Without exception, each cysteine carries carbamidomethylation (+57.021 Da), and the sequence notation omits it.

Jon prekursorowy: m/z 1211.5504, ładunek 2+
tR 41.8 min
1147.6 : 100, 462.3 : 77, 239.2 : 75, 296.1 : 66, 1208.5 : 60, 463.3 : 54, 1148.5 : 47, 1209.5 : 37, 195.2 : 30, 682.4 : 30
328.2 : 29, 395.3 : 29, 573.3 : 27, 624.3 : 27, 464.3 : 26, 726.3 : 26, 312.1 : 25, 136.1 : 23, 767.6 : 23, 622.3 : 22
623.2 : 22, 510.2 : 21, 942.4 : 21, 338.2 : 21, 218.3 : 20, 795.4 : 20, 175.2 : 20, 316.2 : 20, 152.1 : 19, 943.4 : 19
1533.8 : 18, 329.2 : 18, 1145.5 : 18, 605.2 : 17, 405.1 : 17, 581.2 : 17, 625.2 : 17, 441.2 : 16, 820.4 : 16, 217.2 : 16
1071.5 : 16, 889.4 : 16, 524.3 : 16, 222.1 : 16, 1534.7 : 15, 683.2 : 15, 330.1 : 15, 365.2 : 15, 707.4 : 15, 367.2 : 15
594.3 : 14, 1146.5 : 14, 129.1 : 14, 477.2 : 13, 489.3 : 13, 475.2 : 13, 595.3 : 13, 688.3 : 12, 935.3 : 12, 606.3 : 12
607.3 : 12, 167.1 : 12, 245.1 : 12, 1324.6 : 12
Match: THGVDTDYPLDHEFITGGEYR
Estimated confidence: 99%
Calculated mass: 2421.0873 Da
Mass error: -0.4 ppm
Source protein: DNA gyrase subunit B (gyrB, P0AES7)
Location: 668-688
Protein's organism: Escherichia coli
Observed mass: 2421.086 Da
Order not fixed by the main ion series: T1-H2, T6-D7, P9-D11, G18-E19
Fragment matches: 175.2: y1, 338.2: y2, 524.3: y4, 581.2: y5, 682.4: y6, 795.4: y7, 942.4: y8, 1071.5: y9, 1208.5: y10, 1533.8: y13, 767.6: y13²⁺, 239.2: b2, 296.1: b3, 395.3: b4, 510.2: b5, 726.3: b7, 889.4: b8, 367.2: a4, 136.1: imm(Y), 683.2: y6 isotope, 1209.5: y10 isotope, 1534.7: y13 isotope

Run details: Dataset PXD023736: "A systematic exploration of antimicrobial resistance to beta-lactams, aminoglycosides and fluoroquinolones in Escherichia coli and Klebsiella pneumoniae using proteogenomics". The biological source of the sample is Escherichia coli. Sample conditions: material: cell pellet; medium: Mueller-Hinton II broth; time: overnight culture. Protease: trypsin. These are HCD spectra acquired on Orbitrap Fusion Lumos. Low-resolution MS/MS; allow 0.5 m/z on fragment masses.